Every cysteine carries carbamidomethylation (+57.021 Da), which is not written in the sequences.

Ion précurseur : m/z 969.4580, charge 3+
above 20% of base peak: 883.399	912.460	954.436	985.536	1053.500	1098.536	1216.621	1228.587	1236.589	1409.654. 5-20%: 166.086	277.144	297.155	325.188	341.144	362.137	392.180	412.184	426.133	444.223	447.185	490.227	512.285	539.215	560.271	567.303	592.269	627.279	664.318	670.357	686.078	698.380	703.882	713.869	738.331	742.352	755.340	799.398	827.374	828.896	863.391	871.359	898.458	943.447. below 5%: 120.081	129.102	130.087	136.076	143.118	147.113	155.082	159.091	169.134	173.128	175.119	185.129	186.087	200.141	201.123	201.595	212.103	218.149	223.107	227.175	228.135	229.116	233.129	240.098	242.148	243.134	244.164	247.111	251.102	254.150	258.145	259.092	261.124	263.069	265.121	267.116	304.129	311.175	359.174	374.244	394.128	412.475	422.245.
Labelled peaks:
y13: 1409.654
y9: 954.436
y8: 883.399
y10: 1053.500
b3: 362.137
y5: 627.279
y6: 755.340
M(ox)DY internal: 426.133
M(ox)DYL internal: 539.215
y4: 490.227
DYL internal: 392.180
imm(Y): 136.076
y1: 175.119
VAG internal: 228.135
imm(F): 120.081
b2: 247.111
Potential peptides:
1. VM(ox)DYLLLEEEFVNNQVAGAQHEDAR [90%]
Modified residues: oxidation on M2 | Formula: C125H192N34O44S | Monoisotopic mass: 2905.3552 Da | Mass error: -1.1 ppm | Share of listed intensity explained: 40% | Bonds covered: 10 of 24 | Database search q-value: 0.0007 | Source protein: 26S proteasome regulatory subunit 4 homolog (PPAR00522_LOCUS17456, A0A7S0VBW3) | Location: 71-95 | Precursor neutral mass: 2905.352 Da

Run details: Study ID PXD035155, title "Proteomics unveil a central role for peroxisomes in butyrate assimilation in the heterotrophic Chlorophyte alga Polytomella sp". Species: Polytomella sp. SAG 198.80. Digestion: trypsin. Instrument used: Q Exactive HF.